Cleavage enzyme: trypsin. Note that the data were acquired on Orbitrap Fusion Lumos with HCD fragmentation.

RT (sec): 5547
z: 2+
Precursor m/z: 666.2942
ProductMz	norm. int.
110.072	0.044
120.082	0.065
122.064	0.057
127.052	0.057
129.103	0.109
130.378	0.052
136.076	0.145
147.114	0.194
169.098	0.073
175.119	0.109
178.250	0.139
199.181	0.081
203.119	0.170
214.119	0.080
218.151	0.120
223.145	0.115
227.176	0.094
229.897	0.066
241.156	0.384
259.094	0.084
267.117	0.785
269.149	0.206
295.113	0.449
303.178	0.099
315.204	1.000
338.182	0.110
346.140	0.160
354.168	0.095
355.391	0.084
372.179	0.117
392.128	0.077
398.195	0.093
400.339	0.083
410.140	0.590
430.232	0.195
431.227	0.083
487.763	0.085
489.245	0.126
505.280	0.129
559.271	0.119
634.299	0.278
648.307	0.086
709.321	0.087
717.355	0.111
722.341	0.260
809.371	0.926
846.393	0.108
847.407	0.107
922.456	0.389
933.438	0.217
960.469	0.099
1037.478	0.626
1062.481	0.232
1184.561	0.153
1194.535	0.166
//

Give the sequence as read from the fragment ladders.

With m/z 666.2942 and charge 2+, the precursor has a neutral mass of 1330.574 Da.

The y ladder begins at 19.018 (water plus a proton) and is read from the C-terminus:
y1 147.114: +128.096 = K
y2 218.151: +71.037 = A
y3 315.204: +97.053 = P
y4 430.232: +115.028 = D
y5 559.271: +129.039 = E
y6 722.341: +163.070 = Y
y7 809.371: +87.030 = S
y8 922.456: +113.085 = L/I
y9 1037.478: +115.022 = D
y10 1184.561: +147.083 = F
Mass difference, last y ion to MH+: 147.02 = M(+15.99)

b ions in order from the N-terminus, measured from a proton (1.007):
b2 295.113: +294.106 = tentatively F + M(+15.99), or M + Y, order unknown
b3 410.140: +115.027 = D

Calculated mass 1330.575 Da; matched peptide M[+15.9949]FDISYEDPAK. Caveat: nothing in these steps tells L from I.

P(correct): 99%
Peaks accounted for: {"120.082": "imm(F)", "129.103": "y1-H2O", "136.076": "imm(Y)", "147.114": "y1", "169.098": "internal PA", "218.151": "y2", "267.117": "a2", "295.113": "b2", "315.204": "y3", "346.140": "b3-CH4SO", "392.128": "b3-H2O", "410.140": "b3", "430.232": "y4", "559.271": "y5", "634.299": "precursor-CH4SO^2", "709.321": "b6-CH4SO", "722.341": "y6", "809.371": "y7", "922.456": "y8", "1037.478": "y9", "1184.561": "y10"}